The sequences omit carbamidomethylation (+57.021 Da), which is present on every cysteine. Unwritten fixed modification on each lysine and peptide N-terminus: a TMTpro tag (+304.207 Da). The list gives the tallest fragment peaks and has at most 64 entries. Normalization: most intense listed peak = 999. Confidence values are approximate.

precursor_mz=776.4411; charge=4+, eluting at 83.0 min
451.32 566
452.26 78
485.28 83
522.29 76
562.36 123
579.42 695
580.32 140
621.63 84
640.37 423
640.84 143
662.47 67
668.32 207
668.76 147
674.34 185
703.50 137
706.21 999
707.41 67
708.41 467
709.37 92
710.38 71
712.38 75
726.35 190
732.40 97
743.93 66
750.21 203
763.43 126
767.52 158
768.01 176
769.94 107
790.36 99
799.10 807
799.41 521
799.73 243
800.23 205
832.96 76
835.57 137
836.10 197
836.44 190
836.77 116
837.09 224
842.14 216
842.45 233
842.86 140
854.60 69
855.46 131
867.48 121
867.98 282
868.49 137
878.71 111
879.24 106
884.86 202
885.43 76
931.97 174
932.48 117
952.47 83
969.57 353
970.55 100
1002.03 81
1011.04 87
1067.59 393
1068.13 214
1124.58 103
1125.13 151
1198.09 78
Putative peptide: AVCVLKGDSPVQGTINFEQK
ID confidence: confident
Modifications: only the fixed ones
Calculated mass: 3101.7365 Da
Backbone bonds with an ion: 10 of 19
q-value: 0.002
Protein match: Superoxide dismutase [Cu-Zn] (SOD1, Q8HXQ0)
Position in protein: 5-24
Protein's organism: Macaca mulatta
Order not fixed by the main ion series: A1-K6, G7-S9, P10-V11, G13-T14
Peak assignments: y1 (451.32); y2 (579.42); y3 (708.41); y4 (855.46); y5 (969.57); b6(2+) (640.37); b9(2+) (769.94); b11(2+) (867.98); b12(2+) (931.97); b14(2+) (1011.04); b15(2+) (1067.59); b16(2+) (1125.13); b17(2+) (1198.09); y2-NH3 (562.36); y1+i (452.26); y2+i (580.32); y3+i (709.37); y5+i (970.55)

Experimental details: The sample was sourced from Macaca mulatta. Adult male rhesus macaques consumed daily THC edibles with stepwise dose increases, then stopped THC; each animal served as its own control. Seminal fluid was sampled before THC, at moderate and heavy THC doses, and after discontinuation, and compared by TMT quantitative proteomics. Recorded for this sample: run type: fraction series; material: seminal fluid; mixed conditions: pre-THC, moderate THC, heavy THC and post-discontinuation samples plus pooled reference. enzyme=trypsin. Spectra were acquired on Orbitrap Fusion. Fragments were measured at unit resolution, so match them within 0.5 m/z.